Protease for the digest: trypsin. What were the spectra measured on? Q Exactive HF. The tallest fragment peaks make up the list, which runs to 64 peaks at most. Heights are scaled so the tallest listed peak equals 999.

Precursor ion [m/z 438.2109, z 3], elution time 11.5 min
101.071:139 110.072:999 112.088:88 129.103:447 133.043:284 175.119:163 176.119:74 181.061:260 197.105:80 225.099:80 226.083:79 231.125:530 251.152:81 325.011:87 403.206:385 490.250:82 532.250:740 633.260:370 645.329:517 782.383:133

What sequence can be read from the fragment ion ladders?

For precursor m/z 438.2109 and charge 3+: neutral mass 1311.611 Da.

y ions in order from the C-terminus, measured from water plus a proton (19.018):
y1 175.119: +156.101 = R
y3 403.206: +228.087 = a gap that may be M + P, or N + N (this step gives no order)
y4 532.250: +129.044 = E
y5 645.329: +113.079 = L/I
y6 782.383: +137.054 = H
Mass difference, last y ion to MH+: 530.24 = an open gap

Sequence with mass gaps: [gap 530.24]HLE[gap 228.087]R. I and L are not distinguished.

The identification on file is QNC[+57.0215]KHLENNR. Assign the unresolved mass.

The gap of 530.24 is QNC[+57.0215]K, calculated 530.227.
The gap of 228.087 is NN, calculated 228.086.
Its calculated mass is 1311.610 Da, and the precursor gives 1311.611.

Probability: 99%
Assigned peaks:
101.071	a1
110.072	imm H
112.088	imm R-NH3
133.043	imm C(cam)
175.119	y1
225.099	b2-H2O
226.083	b2-NH3
251.152	internal HL
403.206	y3
532.250	y4
645.329	y5
782.383	y6